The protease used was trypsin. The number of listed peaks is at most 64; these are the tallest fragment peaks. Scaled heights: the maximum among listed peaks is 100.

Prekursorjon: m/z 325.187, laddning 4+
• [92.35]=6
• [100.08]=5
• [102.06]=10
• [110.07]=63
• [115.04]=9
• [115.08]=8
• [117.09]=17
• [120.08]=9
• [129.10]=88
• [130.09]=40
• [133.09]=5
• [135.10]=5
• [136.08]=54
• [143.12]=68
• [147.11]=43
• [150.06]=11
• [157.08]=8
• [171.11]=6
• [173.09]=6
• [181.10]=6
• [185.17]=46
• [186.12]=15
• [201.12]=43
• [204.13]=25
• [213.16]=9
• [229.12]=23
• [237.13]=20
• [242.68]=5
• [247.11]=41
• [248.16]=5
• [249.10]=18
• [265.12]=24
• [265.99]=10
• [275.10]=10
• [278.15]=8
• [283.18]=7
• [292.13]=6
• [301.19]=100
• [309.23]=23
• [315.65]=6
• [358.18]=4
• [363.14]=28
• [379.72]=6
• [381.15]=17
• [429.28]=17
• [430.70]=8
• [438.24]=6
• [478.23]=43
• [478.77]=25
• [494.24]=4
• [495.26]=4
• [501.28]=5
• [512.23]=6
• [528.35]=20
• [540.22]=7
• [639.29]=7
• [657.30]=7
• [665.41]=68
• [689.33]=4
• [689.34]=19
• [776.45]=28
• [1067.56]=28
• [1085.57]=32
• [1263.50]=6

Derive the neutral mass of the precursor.
1296.719 Da, obtained as 4 × (m/z − 1.00728).

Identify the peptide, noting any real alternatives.
1. IVEYQHVKPGK | 0.99

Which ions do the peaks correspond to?
  147.11 y1+
  204.13 y2+
  301.19 y3+
  429.28 y4+
  528.35 y5+
  665.41 y6+
  478.77 y8++
  1085.57 y9+
  213.16 b2+
  129.10 y1-H2O+
  130.09 y1-NH3+
  186.12 y2-H2O+
  283.18 y3-H2O+
  776.45 y7-NH3+
  1067.56 y9-H2O+
  185.17 a2+
  201.12 internal-VE-CO
  229.12 internal-VE
  237.13 internal-HV
  292.13 internal-YQ
  102.06 immonium E
  110.07 immonium H
  136.08 immonium Y